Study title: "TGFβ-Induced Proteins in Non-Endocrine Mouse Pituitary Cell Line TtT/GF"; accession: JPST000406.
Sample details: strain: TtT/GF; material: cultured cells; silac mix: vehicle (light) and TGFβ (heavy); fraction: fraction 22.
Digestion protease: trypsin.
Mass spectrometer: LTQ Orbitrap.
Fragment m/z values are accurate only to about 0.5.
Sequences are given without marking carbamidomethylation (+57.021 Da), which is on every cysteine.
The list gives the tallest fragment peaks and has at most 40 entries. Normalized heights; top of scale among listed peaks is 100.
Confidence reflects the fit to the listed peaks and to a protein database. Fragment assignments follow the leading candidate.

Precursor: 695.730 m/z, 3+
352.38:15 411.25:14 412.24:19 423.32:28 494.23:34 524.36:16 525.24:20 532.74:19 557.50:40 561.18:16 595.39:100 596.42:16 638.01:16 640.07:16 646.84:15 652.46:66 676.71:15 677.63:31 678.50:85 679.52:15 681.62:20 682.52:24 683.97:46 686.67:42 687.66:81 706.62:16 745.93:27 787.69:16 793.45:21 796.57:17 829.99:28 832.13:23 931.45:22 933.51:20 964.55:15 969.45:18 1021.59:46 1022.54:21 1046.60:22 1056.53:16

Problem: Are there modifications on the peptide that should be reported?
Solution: Yes, this peptide carries a heavy SILAC label on K2 and a heavy SILAC label on K20.

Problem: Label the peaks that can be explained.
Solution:
352.38,y3
423.32,y4
494.23,y5
524.36,b4
532.74,b9^2+
561.18,b10^2+
595.39,y6
596.42,y6 isotope
638.01,b12-H2O^2+
646.84,b12^2+
681.62,y14^2+
745.93,b14^2+
787.69,b15-H2O^2+
793.45,y8
796.57,b15^2+
829.99,y17^2+
832.13,b16^2+
931.45,b18^2+
933.51,b8-H2O
964.55,y10
1021.59,y11
1022.54,y11 isotope
1046.60,b9-H2O

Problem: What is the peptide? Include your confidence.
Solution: EK(+6.02)YPSLQVIGGNVVTAAQAK(+6.02) - very strong

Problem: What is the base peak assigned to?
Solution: The ion observed at m/z 595.39 is y6. It represents the last 6 residues (TAAQAK), charge 1+.

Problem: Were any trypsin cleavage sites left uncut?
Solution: No missed cleavages.

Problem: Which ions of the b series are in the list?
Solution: b4, b9, b10, b12, b14, b15, b16 and b18.